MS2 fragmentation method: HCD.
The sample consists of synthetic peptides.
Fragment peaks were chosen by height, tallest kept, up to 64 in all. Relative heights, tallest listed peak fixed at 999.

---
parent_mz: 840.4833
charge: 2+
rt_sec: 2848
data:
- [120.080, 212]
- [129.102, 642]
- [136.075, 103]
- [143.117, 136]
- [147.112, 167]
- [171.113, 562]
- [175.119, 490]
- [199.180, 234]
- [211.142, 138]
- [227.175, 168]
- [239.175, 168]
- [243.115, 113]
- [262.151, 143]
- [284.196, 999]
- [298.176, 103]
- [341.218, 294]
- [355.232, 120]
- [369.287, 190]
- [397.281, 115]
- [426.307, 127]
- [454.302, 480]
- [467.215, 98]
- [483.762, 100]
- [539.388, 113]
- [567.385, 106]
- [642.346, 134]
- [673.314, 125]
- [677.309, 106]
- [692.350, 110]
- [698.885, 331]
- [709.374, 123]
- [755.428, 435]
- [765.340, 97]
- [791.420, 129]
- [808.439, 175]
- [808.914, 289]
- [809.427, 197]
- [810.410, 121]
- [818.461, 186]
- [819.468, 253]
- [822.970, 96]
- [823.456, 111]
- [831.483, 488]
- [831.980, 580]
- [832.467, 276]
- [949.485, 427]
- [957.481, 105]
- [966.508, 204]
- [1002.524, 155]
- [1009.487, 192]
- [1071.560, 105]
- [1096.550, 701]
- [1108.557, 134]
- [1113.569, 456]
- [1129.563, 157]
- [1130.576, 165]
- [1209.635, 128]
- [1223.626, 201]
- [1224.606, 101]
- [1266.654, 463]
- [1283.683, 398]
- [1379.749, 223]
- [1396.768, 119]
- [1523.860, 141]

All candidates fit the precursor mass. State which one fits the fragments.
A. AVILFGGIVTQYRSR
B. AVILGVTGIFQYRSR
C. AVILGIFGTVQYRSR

Candidate C. Match counts for b and y ions: 12 for A, 12 for B and 17 for C.

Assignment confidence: very strong
Assigned peaks: 284.196 = b3 | 1096.550 = y9-NH3 | 831.980 = parent-H2O²⁺ M+1 | 171.113 = b2 | 175.119 = y1 | 831.483 = parent-H2O²⁺ | 454.302 = b5 | 1266.654 = y11-NH3 | 1113.569 = y9 | 755.428 = y13²⁺ | 949.485 = y8-NH3 | 1283.683 = y11 | 698.885 = y12²⁺ | 199.180 = int. IL-CO | 1379.749 = y12-NH3 | 120.080 = imm(F) | 966.508 = y8 | 369.287 = a4 | 808.439 = y6 | 227.175 = int. IL | 262.151 = y2 | 143.117 = a2 | 642.346 = y11²⁺ | 791.420 = y6-NH3 | 1209.635 = y10-NH3 | 426.307 = a5 | 709.374 = y5 | 1396.768 = y12 | 397.281 = b4 | 539.388 = a6 | 692.350 = y5-NH3 | 567.385 = b6 | 136.075 = imm(Y) | 483.762 = y8²⁺